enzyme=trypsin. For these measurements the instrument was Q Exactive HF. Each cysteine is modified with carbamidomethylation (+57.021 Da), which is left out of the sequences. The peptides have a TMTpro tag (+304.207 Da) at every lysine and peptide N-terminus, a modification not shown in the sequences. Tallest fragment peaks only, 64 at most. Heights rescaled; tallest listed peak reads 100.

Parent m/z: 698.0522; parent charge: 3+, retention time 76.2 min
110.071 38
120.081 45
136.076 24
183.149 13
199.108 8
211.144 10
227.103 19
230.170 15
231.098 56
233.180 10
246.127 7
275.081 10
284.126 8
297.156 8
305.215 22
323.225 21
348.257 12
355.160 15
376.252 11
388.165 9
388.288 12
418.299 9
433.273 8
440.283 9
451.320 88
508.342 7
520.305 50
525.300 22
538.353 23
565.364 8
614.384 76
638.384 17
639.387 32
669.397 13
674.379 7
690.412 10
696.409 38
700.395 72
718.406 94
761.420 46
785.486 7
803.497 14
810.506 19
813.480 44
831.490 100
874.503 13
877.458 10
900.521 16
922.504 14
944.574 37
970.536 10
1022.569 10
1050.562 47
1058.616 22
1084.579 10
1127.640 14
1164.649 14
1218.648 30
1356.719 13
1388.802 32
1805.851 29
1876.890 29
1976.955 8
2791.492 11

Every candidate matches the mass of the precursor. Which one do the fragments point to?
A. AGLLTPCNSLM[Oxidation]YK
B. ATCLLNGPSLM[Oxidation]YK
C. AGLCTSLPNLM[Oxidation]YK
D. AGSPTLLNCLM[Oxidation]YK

D fits best.

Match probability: 0.99
Fragment annotation: 136.076 (immonium Y) | 199.108 (int. PT) | 275.081 (int. NC) | 305.215 (cleaved tag) | 348.257 (a(1)) | 376.252 (b(1)) | 388.165 (int. LNC) | 433.273 (b(2)) | 451.320 (y(1)) | 520.305 (b(3)) | 614.384 (y(2)) | 690.412 (a(5)) | 700.395 (b(5)-18) | 718.406 (b(5)) | 761.420 (y(3)) | 803.497 (a(6)) | 810.506 (y(4)-64) | 813.480 (b(6)-18) | 831.490 (b(6)) | 874.503 (y(4)) | 944.574 (b(7)) | 970.536 (y(5)-64) | 1058.616 (b(8)) | 1084.579 (y(6)-64) | 1218.648 (b(9))